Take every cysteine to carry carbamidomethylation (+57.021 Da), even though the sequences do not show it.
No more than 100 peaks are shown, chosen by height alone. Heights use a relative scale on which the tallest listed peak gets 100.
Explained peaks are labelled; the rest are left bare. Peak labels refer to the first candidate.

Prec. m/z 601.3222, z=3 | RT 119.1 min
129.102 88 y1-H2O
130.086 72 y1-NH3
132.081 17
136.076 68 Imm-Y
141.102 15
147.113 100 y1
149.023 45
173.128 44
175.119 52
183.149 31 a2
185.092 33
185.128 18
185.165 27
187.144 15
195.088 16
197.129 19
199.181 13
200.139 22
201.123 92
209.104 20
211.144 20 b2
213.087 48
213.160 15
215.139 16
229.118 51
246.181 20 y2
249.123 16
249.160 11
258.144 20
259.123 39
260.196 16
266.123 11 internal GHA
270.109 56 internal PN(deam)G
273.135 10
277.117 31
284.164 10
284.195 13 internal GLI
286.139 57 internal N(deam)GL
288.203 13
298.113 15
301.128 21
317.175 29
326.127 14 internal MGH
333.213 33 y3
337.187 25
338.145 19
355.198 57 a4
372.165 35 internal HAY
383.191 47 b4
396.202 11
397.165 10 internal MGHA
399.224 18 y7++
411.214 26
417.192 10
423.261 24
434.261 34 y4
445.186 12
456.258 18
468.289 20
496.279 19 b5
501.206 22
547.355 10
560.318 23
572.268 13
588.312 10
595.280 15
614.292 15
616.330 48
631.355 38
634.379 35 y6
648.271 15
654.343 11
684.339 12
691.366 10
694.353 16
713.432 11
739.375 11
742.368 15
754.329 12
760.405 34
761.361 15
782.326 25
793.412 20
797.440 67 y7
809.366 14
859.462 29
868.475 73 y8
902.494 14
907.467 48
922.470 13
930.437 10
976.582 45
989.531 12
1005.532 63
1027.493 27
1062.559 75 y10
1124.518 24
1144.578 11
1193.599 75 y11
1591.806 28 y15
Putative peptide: LPN(deam)GLIMGHAYSITSVK - 95%
Chemical formula: C81H132N20O24S
Matched intensity: 41%
Bonds covered: 12 of 16
Neutral mass: 1800.945 Da
Order not fixed by the main ion series: L1-P2, N3-G4, G8-H9, S12-I13

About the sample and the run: Sample source (organism): Schistosoma mansoni. Experimental condition: material: male head; time: adult, 45 days after mouse infection; sex: male. enzyme=trypsin.